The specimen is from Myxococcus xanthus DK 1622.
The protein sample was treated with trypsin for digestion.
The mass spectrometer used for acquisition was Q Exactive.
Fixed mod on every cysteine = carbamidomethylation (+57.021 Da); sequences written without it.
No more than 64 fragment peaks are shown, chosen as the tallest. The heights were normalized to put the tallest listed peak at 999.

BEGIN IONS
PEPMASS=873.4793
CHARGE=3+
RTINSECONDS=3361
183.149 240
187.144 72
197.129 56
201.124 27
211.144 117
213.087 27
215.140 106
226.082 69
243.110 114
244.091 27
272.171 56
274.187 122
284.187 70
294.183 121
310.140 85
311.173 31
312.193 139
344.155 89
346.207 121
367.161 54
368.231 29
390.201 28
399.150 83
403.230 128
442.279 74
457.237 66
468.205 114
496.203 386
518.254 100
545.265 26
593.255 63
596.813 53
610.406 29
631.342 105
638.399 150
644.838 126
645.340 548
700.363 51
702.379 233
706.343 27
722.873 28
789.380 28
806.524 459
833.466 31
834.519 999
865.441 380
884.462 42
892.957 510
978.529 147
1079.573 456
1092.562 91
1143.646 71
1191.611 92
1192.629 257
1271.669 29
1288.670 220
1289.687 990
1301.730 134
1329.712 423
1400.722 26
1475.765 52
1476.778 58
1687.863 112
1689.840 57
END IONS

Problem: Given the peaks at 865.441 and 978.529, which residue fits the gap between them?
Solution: It works out to 113.088, which fits leucine or isoleucine (L/I) (residue mass 113.084).

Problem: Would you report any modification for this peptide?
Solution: Nope.

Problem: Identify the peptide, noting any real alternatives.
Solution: VSVRPVPVPPDGEPITLYAIDEVR
Certainty: 99%
Alternatives: none close

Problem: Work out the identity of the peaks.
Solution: y2 = 274.187, y3 = 403.230, y4 = 518.254, y5 = 631.342, y6 = 702.379, y7 = 865.441, y8 = 978.529, y9 = 1079.573, y13 = 1475.765, y15 = 1687.863, y16 2+ = 892.957, b4 = 442.279, b6 = 638.399, b7 2+ = 368.231, b8 = 834.519, b11 = 1143.646, b13 = 1329.712, y12-H2O = 1400.722, a6 = 610.406, a8 = 806.524, internal PI-CO = 183.149, internal IT-CO = 187.144, internal PV = 197.129, internal PI = 211.144, internal PD = 213.087, internal IT = 215.140, internal PVP = 294.183, internal PPD = 310.140, internal PIT = 312.193, internal PPDG = 367.161, internal PDGE = 399.150, internal PPDGE = 496.203, internal PPDGEP = 593.255, y13 iso1 = 1476.778

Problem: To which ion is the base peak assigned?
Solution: You are looking at b8 at m/z 834.519, which corresponds to the first 8 residues (VSVRPVPV), charge 1+.